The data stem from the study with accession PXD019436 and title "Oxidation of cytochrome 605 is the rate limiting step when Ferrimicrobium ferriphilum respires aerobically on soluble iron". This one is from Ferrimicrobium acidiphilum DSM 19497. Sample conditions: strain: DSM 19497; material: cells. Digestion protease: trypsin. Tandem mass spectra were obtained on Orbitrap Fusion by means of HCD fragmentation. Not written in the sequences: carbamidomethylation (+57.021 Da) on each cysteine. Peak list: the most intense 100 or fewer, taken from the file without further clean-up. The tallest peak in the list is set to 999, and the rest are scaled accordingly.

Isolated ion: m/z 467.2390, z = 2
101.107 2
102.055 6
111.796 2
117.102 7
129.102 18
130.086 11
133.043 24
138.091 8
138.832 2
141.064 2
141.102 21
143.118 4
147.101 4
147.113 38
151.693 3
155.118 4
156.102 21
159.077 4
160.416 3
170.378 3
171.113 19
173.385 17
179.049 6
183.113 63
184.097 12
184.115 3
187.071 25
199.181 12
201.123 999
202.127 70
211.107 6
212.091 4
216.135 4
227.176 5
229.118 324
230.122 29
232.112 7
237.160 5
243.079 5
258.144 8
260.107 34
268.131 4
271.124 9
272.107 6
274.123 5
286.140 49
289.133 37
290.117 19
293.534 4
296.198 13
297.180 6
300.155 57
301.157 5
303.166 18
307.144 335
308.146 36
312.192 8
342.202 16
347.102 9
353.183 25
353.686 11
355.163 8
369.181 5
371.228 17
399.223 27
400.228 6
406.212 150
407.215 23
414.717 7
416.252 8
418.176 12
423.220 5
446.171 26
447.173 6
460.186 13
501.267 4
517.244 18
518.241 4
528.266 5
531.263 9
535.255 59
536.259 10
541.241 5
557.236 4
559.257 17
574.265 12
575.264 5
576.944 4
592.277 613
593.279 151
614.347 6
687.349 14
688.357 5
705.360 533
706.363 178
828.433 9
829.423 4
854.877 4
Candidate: DLLGEVCK
Posterior probability: 99%
Modified residues: only the fixed ones
Theoretical neutral mass: 932.4637 Da
Protein's organism: Ferrimicrobium acidiphilum
Measured neutral mass: 932.463 Da
Identified fragments: immonium K (101.107), immonium E (102.055), y1-H2O (129.102), y1-NH3 (130.086), immonium C(cam) (133.043), internal-LG-CO (143.118), y1 (147.113), internal-GE-CO (159.077), internal-LG (171.113), internal-GE (187.071), internal-LL-CO (199.181), a2 (201.123), a2+i (202.127), b2-H2O (211.107), internal-LL (227.176), b2 (229.118), b2+i (230.122), internal-VC-CO (232.112), internal-VC (260.107), y4^2 (268.131), internal-GEV (286.140), y2-H2O (289.133), y2-NH3 (290.117), internal-LGE (300.155), internal-LGE+i (301.157), y2 (307.144), y2+i (308.146), b3 (342.202), y6^2 (353.183), y6^2+i (353.686), a4 (371.228), b4 (399.223), b4+i (400.228), y3 (406.212), y3+i (407.215), internal-GEVC (446.171), internal-GEVC+i (447.173), y4-H2O (517.244), b5 (528.266), y4 (535.255), y4+i (536.259), y5-H2O (574.265), y5-H2O+i (575.264), y5 (592.277), y5+i (593.279), y6-H2O (687.349), y6-H2O+i (688.357), y6 (705.360), y6+i (706.363)